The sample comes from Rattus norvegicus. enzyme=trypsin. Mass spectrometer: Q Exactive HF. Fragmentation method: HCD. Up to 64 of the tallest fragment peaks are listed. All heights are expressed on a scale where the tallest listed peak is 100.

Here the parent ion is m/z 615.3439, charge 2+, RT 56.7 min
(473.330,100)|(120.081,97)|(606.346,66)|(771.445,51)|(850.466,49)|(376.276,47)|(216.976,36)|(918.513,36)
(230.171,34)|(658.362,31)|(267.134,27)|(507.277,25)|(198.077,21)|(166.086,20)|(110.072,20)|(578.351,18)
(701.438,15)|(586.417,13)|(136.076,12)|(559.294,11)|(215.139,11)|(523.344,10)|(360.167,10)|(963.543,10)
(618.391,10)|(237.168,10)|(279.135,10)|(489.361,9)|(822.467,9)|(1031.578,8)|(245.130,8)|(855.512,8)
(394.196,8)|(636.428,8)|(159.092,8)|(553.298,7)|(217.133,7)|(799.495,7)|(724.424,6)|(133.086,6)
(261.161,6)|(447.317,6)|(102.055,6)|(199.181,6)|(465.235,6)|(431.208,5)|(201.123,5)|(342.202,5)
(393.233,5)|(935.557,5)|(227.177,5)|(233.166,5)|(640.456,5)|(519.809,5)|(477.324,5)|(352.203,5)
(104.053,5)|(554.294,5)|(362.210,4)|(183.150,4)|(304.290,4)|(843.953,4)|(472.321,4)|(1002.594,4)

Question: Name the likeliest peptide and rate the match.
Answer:
  [TMT6plex]-YNVPFLTF (confident)

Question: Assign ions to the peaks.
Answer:
120.081	imm(F)
136.076	imm(Y)
166.086	y1+
230.171	cleaved tag
267.134	y2+
362.210	y3-H2O+
393.233	b1+
507.277	b2+
578.351	a3+
606.346	b3+
822.467	a5+
850.466	b5+
935.557	a6+
963.543	b6+

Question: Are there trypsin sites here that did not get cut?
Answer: There are none.

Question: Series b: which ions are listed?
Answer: b1, b2, b3, b5 and b6.

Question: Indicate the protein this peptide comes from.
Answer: Elongation factor G, mitochondrial (Gfm1, Q07803), residues 166 to 173.